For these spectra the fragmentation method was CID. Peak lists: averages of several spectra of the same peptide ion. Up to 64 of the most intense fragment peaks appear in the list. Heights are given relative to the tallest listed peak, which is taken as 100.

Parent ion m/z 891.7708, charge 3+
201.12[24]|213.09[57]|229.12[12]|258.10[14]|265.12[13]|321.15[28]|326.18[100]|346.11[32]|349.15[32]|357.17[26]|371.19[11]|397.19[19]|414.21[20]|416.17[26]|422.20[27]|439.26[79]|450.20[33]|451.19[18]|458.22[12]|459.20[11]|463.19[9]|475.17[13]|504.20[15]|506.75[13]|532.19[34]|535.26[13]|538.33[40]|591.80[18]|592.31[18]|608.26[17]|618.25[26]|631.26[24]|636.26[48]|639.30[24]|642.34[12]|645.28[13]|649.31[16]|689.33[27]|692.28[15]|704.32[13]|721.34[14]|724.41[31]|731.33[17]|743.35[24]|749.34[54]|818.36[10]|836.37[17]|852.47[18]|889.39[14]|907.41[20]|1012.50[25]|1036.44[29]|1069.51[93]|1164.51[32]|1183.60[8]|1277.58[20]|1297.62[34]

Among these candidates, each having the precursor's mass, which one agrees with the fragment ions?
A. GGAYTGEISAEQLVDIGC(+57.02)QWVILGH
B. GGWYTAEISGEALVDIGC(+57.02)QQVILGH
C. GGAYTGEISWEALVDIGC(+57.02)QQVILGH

Choose A, GGAYTGEISAEQLVDIGC(+57.02)QWVILGH.

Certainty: almost certain
Peaks accounted for: int(IS) (201.12) | y2 (213.09) | int(DI) (229.12) | int(EQ) (258.10) | int(YT) (265.12) | a4 (321.15) | y3 (326.18) | int(GC(+57.02)Q) (346.11) | b4 (349.15) | int(EQL) (371.19) | int(QWV) (414.21) | int(SAEQ) (416.17) | a5 (422.20) | y4 (439.26) | b5 (450.20) | int(IGC(+57.02)Q) (459.20) | int(C(+57.02)QW) (475.17) | y8²⁺ (506.75) | int(GC(+57.02)QW) (532.19) | y9²⁺ (535.26) | y5 (538.33) | y10²⁺ (591.80) | y10²⁺ 13C (592.31) | a7 (608.26) | b7-H2O (618.25) | b7 (636.26) | y11²⁺ (649.31) | a8 (721.34) | y6 (724.41) | b8-H2O (731.33) | b8 (749.34) | b9-H2O (818.36) | b9 (836.37) | y7 (852.47) | b10-H2O (889.39) | b10 (907.41) | y8 (1012.50) | b11 (1036.44) | y9 (1069.51) | b12 (1164.51) | b13 (1277.58) | y11 (1297.62)